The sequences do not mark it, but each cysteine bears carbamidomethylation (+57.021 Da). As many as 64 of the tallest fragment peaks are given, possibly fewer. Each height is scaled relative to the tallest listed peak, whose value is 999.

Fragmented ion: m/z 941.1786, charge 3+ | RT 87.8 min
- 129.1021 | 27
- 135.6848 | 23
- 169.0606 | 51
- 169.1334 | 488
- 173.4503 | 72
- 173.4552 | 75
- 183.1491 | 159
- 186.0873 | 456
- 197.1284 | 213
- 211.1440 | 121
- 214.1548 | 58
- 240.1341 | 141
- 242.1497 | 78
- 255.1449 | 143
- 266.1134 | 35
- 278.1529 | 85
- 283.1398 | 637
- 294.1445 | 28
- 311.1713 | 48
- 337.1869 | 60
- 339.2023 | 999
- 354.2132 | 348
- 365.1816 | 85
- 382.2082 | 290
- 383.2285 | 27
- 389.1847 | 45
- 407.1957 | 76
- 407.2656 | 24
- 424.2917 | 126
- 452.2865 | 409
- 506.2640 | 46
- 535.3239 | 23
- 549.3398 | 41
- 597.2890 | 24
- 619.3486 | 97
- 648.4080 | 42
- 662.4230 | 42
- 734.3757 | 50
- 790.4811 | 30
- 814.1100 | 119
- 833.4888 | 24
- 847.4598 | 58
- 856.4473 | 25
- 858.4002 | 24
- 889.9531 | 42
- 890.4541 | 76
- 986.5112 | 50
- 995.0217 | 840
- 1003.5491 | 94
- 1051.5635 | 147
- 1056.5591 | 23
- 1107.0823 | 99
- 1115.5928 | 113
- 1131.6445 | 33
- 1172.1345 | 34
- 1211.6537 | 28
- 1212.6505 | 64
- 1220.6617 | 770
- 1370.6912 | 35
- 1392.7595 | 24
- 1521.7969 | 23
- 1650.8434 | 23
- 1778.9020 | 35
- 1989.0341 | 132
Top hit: ANPVPIQIPIGAEENFKGVIDLVEMK
How sure: 99%
Not ruled out: none found
Modified residues: none
Theoretical neutral mass: 2820.5096 Da
Mass error: +1.6 ppm
Bond coverage: 19 of 25
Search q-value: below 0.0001
Species: Sulfurospirillum multivorans
Observed mass: 2820.514 Da
Ion assignments:
- 129.1021 | 27 [y1-H2O]
- 135.6848 | 23 [unassigned]
- 169.0606 | 51 [b2-NH3]
- 169.1334 | 488 [int PV-CO]
- 173.4503 | 72 [unassigned]
- 173.4552 | 75 [unassigned]
- 183.1491 | 159 [int PI-CO]
- 186.0873 | 456 [b2]
- 197.1284 | 213 [int PV]
- 211.1440 | 121 [int PI]
- 214.1548 | 58 [int IQ-CO]
- 240.1341 | 141 [unassigned]
- 242.1497 | 78 [int IQ]
- 255.1449 | 143 [a3]
- 266.1134 | 35 [b3-NH3]
- 278.1529 | 85 [y2]
- 283.1398 | 637 [b3]
- 294.1445 | 28 [unassigned]
- 311.1713 | 48 [int NPV]
- 337.1869 | 60 [unassigned]
- 339.2023 | 999 [int PIQ]
- 354.2132 | 348 [a4]
- 365.1816 | 85 [b4-NH3]
- 382.2082 | 290 [b4]
- 383.2285 | 27 [unassigned]
- 389.1847 | 45 [y3-H2O]
- 407.1957 | 76 [y3]
- 407.2656 | 24 [int PVPI]
- 424.2917 | 126 [unassigned]
- 452.2865 | 409 [int PIQI]
- 506.2640 | 46 [y4]
- 535.3239 | 23 [int PVPIQ]
- 549.3398 | 41 [int PIQIP]
- 597.2890 | 24 [int PIGAEE]
- 619.3486 | 97 [y5]
- 648.4080 | 42 [int PVPIQI]
- 662.4230 | 42 [int PIQIPI]
- 734.3757 | 50 [y6]
- 790.4811 | 30 [unassigned]
- 814.1100 | 119 [unassigned]
- 833.4888 | 24 [b8]
- 847.4598 | 58 [y7]
- 856.4473 | 25 [unassigned]
- 858.4002 | 24 [unassigned]
- 889.9531 | 42 [y16 2+]
- 890.4541 | 76 [y16 2+ isotope]
- 986.5112 | 50 [unassigned]
- 995.0217 | 840 [y18 2+]
- 1003.5491 | 94 [y9]
- 1051.5635 | 147 [y19 2+]
- 1056.5591 | 23 [unassigned]
- 1107.0823 | 99 [y20-NH3 2+]
- 1115.5928 | 113 [y20 2+]
- 1131.6445 | 33 [y10]
- 1172.1345 | 34 [y21 2+]
- 1211.6537 | 28 [y22-H2O 2+]
- 1212.6505 | 64 [unassigned]
- 1220.6617 | 770 [y22 2+]
- 1370.6912 | 35 [unassigned]
- 1392.7595 | 24 [y12]
- 1521.7969 | 23 [y13]
- 1650.8434 | 23 [y14]
- 1778.9020 | 35 [y16]
- 1989.0341 | 132 [y18]

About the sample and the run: Organisms in this study: Sulfurospirillum multivorans and Sulfurospirillum cavolei NBRC 109482. Conditions of this sample: material: cells; extract: crude extract, short SDS gel cleanup. Enzyme: trypsin. Spectra were recorded on Orbitrap Fusion using HCD fragmentation.